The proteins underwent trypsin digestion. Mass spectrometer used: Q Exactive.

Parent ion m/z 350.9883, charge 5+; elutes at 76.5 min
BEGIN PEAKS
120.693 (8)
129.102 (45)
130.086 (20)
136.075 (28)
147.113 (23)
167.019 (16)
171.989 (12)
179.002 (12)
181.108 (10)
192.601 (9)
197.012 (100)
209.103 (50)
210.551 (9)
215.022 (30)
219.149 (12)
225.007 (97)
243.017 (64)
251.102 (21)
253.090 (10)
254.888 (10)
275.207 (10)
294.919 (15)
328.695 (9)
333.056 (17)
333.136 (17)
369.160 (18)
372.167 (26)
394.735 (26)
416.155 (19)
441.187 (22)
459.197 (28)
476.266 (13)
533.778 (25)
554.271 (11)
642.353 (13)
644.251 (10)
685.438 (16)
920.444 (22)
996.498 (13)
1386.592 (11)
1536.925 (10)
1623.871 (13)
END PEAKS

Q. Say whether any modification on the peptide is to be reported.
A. No reportable modification.

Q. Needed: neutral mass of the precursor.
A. 1749.905 Da, calculated as (m/z − 1.00728) × 5.

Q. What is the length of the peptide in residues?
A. 14 amino acid residues.

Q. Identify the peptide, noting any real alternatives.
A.
- AHYSLIDYDRIEKK (confidence 99%)

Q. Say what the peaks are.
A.
m/z 147.113: y1
m/z 275.207: y2
m/z 394.735: y6^2
m/z 476.266: y7^2
m/z 533.778: y8^2
m/z 209.103: b2
m/z 372.167: b3
m/z 459.197: b4
m/z 129.102: y1-H2O
m/z 130.086: y1-NH3
m/z 441.187: b4-H2O
m/z 554.271: b5-H2O
m/z 181.108: a2
m/z 136.075: imm Y